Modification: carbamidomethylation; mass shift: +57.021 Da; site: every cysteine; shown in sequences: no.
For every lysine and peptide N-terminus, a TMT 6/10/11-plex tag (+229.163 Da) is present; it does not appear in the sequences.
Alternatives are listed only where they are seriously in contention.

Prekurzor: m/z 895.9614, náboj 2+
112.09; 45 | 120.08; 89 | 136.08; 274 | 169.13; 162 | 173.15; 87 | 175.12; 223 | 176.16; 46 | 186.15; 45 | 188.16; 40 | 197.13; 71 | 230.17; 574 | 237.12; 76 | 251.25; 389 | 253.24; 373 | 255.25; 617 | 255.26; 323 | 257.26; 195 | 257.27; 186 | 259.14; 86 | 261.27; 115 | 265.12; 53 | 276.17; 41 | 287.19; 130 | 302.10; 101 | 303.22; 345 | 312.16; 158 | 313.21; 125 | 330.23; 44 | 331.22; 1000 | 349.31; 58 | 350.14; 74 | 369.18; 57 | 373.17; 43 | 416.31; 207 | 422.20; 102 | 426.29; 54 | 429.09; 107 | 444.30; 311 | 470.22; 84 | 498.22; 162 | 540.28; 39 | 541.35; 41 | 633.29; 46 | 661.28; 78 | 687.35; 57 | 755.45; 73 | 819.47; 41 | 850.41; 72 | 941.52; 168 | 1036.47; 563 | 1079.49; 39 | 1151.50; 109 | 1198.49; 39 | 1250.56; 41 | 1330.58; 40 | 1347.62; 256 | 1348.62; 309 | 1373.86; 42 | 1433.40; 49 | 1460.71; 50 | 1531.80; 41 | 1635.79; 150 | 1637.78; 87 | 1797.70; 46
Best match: TIPVDGEYFTYTR [confident]
Mods: only the fixed ones
Formula: C80[13C]4H124N17[15N]O25
Calculated monoisotopic mass: 1789.9090 Da
Error: -0.4 ppm
Intensity explained: 63%
Backbone bonds with an ion: 10 of 12
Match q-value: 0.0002
Matched peaks: 175.12: y1; 276.17: y2; 540.28: y4; 687.35: y5; 850.41: y6; 1036.47: y8; 1151.50: y9; 1250.56: y10; 1347.62: y11; 1460.71: y12; 331.22: b1; 444.30: b2; 541.35: b3; 755.45: b5; 941.52: b7; 259.14: y2-NH3; 422.20: y3-NH3; 1330.58: y11-NH3; 426.29: b2-H2O; 303.22: a1; 416.31: a2; 169.13: PV-CO internal; 197.13: PV internal; 237.12: TY-CO internal; 265.12: TY internal; 302.10: DGE internal; 312.16: PVD internal; 350.14: GEY internal; 369.18: PVDG internal; 498.22: PVDGE internal; 661.28: PVDGEY internal; 112.09: imm. R-NH3; 120.08: imm. F; 136.08: imm. Y; 230.17: intact tag; 1348.62: y11 M+1

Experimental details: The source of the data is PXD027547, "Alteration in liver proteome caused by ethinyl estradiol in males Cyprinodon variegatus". The sample under study is from Cyprinodon variegatus. Sample conditions: run type: fraction series; material: liver; sex: male; TMT mix: 5 ethinyl estradiol 100 ng/L pools and 5 solvent control (DMSO) pools; time: 7 days exposure. Protease: trypsin. Source instrument: LTQ Orbitrap Elite.